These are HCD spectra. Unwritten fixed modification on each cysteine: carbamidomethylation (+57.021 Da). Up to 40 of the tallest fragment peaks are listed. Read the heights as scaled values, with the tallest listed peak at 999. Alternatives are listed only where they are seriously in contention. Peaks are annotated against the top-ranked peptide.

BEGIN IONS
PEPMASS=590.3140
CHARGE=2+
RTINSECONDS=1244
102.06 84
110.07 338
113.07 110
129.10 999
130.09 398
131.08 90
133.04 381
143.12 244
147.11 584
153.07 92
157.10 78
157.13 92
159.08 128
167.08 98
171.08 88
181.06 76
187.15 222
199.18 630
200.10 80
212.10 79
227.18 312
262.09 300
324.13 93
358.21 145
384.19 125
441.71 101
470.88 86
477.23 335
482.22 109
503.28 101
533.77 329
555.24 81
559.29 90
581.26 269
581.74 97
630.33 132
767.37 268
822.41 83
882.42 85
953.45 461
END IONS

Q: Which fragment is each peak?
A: [(147.11, "y1 +K"), (358.21, "y3 +PN"), (559.29, "y5 +NS"), (630.33, "y6 +A"), (767.37, "y7 +H"), (384.19, "y7²⁺"), (441.71, "y8²⁺ +D"), (953.45, "y9 +A"), (477.23, "y9²⁺"), (533.77, "y10²⁺ +L"), (227.18, "b2 +LL"), (822.41, "b8"), (129.10, "y1-H2O"), (130.09, "y1-NH3"), (199.18, "a2"), (212.10, "internal-PN"), (324.13, "internal-ADH"), (110.07, "imm. H")]

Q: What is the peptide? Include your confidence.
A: LLADHANSPNK (confidence 99%)

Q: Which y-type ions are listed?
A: y1, y3, y5, y6, y7, y8, y9 and y10.